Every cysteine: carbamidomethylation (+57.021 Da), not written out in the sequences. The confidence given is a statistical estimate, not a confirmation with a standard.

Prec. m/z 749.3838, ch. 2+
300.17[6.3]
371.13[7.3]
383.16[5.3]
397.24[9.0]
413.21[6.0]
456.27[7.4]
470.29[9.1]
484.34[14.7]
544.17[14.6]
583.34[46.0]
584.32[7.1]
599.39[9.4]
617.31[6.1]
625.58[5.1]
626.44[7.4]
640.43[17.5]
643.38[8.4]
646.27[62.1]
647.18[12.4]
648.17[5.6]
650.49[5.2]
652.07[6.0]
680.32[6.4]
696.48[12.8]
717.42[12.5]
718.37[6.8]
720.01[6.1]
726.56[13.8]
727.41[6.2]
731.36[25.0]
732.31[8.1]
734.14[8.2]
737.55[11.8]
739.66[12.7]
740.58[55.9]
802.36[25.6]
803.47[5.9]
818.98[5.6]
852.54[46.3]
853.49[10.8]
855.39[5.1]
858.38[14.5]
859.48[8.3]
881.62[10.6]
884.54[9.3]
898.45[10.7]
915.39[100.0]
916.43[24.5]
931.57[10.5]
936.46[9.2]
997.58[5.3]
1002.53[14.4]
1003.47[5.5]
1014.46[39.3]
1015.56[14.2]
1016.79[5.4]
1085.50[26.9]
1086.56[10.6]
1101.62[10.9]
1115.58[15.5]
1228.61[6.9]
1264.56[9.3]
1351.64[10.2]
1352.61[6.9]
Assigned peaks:
ion	m/z
b3	300.17
y3	397.24
b4	413.21
a5	456.27
b5	484.34
y4	544.17
b6	583.34
b6 M+1	584.32
b7	640.43
y5	643.38
prec-H2O^2	740.58
b9	855.39
y7	858.38
y7 M+1	859.48
y8-NH3	898.45
y8	915.39
y8 M+1	916.43
b10-H2O	936.46
y9-NH3	997.58
y9	1014.46
y9 M+1	1015.56
y10	1085.50
y10 M+1	1086.56
b11	1101.62
b12	1264.56
b13	1351.64
b13 M+1	1352.61
Proposed peptide: ALDIAVGNTVM[+15.9949]YSK, confident
Modified residues: oxidation on M11
Chemical formula: C65H108N16O22S
Monoisotopic mass: 1496.7545 Da
Precursor error: -1.0 ppm
Matched intensity: 53%
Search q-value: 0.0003
Protein: 20 kDa chaperonin, chloroplastic (KP509_13G021600, A0A8T2TDX6)
Protein positions: 207-220
Measured neutral mass: 1496.753 Da
Residues whose order the peaks leave open: A1-D3, N8-T9

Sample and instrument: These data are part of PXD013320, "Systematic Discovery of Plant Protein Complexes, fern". Sample origin: Ceratopteris richardii. Experimental condition: run type: fraction series; material: frond extract; extract: native extract, size exclusion chromatography. The protease used was trypsin. The experiment used Orbitrap Fusion as its mass spectrometer. The fragment scans are low resolution (about ±0.5 m/z).